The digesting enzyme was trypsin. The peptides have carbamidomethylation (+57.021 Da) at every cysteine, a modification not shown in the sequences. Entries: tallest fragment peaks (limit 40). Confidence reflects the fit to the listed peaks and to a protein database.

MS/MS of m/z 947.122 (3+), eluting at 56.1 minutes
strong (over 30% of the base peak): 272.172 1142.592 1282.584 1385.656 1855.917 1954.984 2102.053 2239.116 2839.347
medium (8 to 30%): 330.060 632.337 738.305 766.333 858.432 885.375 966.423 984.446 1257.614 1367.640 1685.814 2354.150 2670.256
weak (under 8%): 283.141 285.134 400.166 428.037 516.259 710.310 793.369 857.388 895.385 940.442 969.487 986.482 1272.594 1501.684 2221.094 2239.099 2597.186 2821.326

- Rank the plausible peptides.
  1. GLADEDHFVGLAIDEDRQPELTNER [0.99]

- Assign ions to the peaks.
  m/z 1855.917: y16
m/z 2102.053: y18
m/z 1954.984: y17
m/z 1142.592: y9
m/z 2239.116: y19
m/z 2839.347: prec
m/z 858.432: y7
m/z 1257.614: y10
m/z 885.375: b8
m/z 738.305: b7
m/z 1685.814: y14
m/z 984.446: b9
m/z 632.337: y5
m/z 2354.150: y20
m/z 986.482: y8
m/z 969.487: y17-NH3^2
m/z 710.310: a7
m/z 1501.684: y12
m/z 2221.094: y19-H2O
m/z 285.134: internal HF

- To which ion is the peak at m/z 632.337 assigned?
  The ion observed at m/z 632.337 is y5. It represents the last 5 residues (LTNER), charge 1+.